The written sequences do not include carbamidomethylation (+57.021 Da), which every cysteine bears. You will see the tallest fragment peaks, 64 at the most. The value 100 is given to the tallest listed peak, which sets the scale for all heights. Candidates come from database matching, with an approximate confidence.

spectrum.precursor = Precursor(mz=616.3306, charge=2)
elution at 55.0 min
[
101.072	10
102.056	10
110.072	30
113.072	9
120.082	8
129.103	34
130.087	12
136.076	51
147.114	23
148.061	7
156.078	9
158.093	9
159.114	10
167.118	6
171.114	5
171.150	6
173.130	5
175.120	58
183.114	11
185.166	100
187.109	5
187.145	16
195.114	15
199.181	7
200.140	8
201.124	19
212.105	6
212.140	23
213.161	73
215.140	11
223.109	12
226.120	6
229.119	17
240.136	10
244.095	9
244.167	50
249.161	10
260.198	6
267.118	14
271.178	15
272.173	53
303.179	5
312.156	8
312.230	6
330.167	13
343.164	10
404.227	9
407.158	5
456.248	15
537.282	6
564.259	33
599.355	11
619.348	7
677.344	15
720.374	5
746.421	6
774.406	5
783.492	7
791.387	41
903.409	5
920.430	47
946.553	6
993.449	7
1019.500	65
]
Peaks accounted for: 101.072 = immonium Q, 102.056 = immonium E, 158.093 = y1-NH3, 175.120 = y1, 185.166 = a2, 201.124 = int(VE-CO), 213.161 = b2, 229.119 = int(VE), 244.095 = int(EN), 303.179 = y2, 312.230 = b3, 330.167 = y5-H2O 2+, 343.164 = int(VEN), 404.227 = y3, 456.248 = int(VENI), 564.259 = y4, 677.344 = y5, 791.387 = y6, 903.409 = y7-NH3, 920.430 = y7, 1019.500 = y8
Possible sequences:
* LVVENICTQR (99%)
Modifications: only the fixed ones | Elemental formula: C51H90N16O17S | Monoisotopic mass: 1230.6391 Da | Precursor error: +6.2 ppm | Matched intensity: 50% | Protein match: PIN domain-containing protein (CAALFM_C401020CA, A0A1D8PL84) | Organism: Candida albicans | Precursor neutral mass: 1230.647 Da

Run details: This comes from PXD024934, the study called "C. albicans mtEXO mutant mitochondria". The sample was prepared from Candida albicans. The sample: material: isolated mitochondria; extract: FASP trypsin digest. Proteins were proteolysed with trypsin. Instrument used: LTQ Orbitrap Elite. Fragmentation used: HCD.